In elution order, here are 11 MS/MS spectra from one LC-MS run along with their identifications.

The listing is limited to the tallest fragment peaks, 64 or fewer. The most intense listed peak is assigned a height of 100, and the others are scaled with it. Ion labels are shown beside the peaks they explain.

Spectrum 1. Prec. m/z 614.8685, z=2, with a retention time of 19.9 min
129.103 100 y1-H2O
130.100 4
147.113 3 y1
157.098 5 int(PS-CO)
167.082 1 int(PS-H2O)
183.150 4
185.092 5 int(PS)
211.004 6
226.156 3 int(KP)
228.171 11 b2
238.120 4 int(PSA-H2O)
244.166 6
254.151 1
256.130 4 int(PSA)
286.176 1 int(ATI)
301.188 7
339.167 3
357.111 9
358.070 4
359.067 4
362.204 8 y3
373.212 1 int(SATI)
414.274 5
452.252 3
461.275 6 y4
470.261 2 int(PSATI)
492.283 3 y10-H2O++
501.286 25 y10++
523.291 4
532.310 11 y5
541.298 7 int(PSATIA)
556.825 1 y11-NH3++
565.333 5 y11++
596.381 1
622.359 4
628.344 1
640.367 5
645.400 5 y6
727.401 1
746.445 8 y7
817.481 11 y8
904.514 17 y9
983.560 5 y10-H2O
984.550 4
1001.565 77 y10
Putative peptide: VKPSATIAVSQK - 99%
Elemental formula: C54H97N15O17 | Protein: Aminotransferase (aspC, Q57C18) | Protein positions: 11-22 | Organism: Brucella abortus | Order taken from the database: S10-Q11

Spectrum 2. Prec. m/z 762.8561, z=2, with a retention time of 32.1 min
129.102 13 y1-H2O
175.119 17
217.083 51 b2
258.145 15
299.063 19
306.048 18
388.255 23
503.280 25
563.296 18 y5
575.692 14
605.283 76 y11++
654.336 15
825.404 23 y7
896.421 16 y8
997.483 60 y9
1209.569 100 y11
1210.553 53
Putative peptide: TDVPDTAFDAC(+57.02)GKK - 90%
Elemental formula: C64H101N17O24S | Protein: Probable sugar-binding periplasmic protein (BruAb2_0537, O06875) | Protein positions: 347-360 | Organism: Brucella abortus | Order taken from the database: T1-D2, P4-D5, F8-D9, A10-K14

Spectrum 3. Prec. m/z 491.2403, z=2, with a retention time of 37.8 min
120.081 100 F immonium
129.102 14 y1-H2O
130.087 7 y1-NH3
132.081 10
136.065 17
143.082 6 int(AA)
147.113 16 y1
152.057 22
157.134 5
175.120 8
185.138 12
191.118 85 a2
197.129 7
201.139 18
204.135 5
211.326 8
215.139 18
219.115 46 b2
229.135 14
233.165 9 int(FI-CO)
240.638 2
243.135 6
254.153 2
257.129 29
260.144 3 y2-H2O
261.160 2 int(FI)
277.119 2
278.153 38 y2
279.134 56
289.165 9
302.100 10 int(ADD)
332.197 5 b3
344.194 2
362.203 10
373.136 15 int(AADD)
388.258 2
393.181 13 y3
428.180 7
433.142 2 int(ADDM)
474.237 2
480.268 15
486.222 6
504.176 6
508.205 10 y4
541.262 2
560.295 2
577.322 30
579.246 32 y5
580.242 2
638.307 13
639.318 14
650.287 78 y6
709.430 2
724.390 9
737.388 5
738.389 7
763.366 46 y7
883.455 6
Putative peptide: AFIAADDMK - 99%
Elemental formula: C43H68N10O14S | Protein: Penicillin-binding protein 1A (BruAb1_0926, Q57DJ4) | Protein positions: 385-393 | Organism: Brucella abortus | Order taken from the database: A1-F2

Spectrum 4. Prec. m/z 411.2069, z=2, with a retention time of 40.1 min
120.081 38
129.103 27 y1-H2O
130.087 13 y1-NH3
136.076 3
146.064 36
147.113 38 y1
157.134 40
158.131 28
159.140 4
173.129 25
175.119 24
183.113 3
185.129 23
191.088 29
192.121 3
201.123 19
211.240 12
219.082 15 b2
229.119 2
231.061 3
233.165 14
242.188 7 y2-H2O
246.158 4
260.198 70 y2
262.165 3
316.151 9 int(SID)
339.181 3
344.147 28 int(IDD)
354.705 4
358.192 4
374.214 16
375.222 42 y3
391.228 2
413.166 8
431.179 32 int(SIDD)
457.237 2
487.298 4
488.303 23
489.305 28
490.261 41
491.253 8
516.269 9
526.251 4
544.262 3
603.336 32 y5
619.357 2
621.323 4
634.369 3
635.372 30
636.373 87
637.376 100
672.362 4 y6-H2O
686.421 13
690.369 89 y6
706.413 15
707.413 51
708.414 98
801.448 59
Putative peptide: MSIDDLK - 98%
Elemental formula: C34H60N8O13S | Protein: Alkyl hydroperoxide reductase AhpD (ahpD, Q578J2) | Protein positions: 1-7 | Organism: Brucella abortus | Order taken from the database: I3-D4

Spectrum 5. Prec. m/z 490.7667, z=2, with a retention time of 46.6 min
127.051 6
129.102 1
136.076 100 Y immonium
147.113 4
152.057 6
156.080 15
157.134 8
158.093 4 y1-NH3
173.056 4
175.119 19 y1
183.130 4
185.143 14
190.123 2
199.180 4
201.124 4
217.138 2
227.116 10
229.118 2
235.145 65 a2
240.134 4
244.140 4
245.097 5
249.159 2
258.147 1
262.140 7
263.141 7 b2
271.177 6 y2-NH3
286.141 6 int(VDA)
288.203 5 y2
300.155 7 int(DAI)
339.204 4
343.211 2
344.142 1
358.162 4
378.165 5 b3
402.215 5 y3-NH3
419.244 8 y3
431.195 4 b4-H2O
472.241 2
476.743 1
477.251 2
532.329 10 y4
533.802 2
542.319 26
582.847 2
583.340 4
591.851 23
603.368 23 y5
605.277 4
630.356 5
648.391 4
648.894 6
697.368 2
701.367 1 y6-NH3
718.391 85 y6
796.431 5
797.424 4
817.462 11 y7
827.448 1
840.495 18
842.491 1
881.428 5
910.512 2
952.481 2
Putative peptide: YVDAIMIR - 99%
Elemental formula: C44H73N11O12S | Protein: Ornithine carbamoyltransferase (argF, Q57F56) | Protein positions: 101-108 | Organism: Brucella abortus | Order taken from the database: none

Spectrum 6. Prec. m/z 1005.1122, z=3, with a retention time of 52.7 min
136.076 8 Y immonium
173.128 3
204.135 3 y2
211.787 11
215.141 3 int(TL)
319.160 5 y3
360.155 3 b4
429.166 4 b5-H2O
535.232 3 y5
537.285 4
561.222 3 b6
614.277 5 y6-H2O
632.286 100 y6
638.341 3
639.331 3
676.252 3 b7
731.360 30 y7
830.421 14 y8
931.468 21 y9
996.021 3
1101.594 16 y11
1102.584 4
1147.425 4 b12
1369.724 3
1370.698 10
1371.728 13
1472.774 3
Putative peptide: SGSQSNDNDGGQGETLDSYGLTVVPSEDGK - 90%
Elemental formula: C121H189N35O55 | Protein: Probable periplasmic serine endoprotease DegP-like (htrA, P0C114) | Protein positions: 411-440 | Organism: Brucella abortus | Order taken from the database: S1-Q4, S5-N6, N8-Q12, G13-Y19, G20-L21, S26-E27, G29-K30

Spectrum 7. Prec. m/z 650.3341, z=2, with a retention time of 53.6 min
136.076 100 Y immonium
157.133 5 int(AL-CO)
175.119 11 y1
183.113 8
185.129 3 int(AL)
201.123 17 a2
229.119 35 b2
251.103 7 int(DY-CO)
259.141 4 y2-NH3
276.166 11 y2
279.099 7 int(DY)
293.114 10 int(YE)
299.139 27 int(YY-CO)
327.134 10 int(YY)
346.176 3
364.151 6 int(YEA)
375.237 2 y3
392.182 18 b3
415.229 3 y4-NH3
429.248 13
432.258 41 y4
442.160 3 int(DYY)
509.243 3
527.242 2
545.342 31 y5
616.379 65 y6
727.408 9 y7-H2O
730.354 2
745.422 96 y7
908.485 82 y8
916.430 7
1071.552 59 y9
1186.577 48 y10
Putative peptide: IDYYEALGVTR - 99%
Elemental formula: C59H90N14O19 | Protein: Chaperone protein DnaJ (dnaJ, Q57AD6) | Protein positions: 3-13 | Organism: Brucella abortus | Order taken from the database: none

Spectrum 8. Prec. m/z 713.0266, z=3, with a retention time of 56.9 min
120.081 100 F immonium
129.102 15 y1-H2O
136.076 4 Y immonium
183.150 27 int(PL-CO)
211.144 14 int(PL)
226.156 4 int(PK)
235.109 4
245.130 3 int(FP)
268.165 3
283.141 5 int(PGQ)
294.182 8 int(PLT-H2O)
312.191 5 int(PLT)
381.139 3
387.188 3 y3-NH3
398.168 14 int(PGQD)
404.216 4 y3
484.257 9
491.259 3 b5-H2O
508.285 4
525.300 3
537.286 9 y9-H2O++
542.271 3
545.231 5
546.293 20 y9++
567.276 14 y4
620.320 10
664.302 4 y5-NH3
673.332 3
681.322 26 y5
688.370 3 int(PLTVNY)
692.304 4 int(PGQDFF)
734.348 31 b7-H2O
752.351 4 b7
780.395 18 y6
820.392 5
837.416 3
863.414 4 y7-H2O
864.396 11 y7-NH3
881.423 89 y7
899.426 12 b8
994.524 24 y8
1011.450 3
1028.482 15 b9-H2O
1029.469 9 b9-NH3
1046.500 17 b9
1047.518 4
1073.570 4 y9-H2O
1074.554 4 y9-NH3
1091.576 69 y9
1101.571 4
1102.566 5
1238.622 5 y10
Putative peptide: EPKPGQDFFPLTVNYQEK - 99%
Elemental formula: C99H145N23O30 | Protein: Polyribonucleotide nucleotidyltransferase (pnp, Q57A96) | Protein positions: 49-66 | Organism: Brucella abortus | Order taken from the database: E1-D7, Q16-K18

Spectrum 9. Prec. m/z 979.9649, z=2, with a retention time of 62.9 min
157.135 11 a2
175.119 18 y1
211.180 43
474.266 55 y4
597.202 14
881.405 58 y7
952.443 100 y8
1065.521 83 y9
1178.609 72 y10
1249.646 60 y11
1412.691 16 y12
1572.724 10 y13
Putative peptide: LASDC(+57.02)YALLAYEDGLER - 99%
Elemental formula: C85H131N21O30S | Protein: Cytoplasmic protein (BruAb2_0443, Q578R7) | Protein positions: 53-69 | Organism: Brucella abortus | Order taken from the database: L1-D4, Y11-D13, G14-E16

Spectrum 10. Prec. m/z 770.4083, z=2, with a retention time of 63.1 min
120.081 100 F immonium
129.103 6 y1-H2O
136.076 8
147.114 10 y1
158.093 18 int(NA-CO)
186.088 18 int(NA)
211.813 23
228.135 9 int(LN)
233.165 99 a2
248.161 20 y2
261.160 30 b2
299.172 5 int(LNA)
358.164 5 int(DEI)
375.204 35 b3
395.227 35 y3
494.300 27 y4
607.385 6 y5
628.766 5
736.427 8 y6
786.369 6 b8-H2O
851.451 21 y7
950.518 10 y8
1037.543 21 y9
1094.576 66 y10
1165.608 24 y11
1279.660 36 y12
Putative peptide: FLNAGSVDEIVFTK - 99%
Elemental formula: C71H110N16O22 | Protein: Cysteine desulfurase (BruAb1_0943, Q57DH7) | Protein positions: 87-100 | Organism: Brucella abortus | Order taken from the database: F1-L2

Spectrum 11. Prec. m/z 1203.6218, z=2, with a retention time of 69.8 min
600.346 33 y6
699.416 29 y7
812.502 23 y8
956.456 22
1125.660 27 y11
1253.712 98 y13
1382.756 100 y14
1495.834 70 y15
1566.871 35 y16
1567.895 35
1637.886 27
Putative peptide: FTGANDYAAIEGADVVIVTAGVPR - 90%
Elemental formula: C107H168N28O35 | Protein: Malate dehydrogenase (mdh, Q57AX1) | Protein positions: 60-83 | Organism: Brucella abortus | Order taken from the database: F1-A8, G12-A13, D14-V16, T19-R24

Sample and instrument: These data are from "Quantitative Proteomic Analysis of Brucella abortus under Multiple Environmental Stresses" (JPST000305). This one is from Brucella abortus. Conditions of this sample: strain: 104-M; material: cells. Enzyme: trypsin. Acquisition instrument: Q Exactive.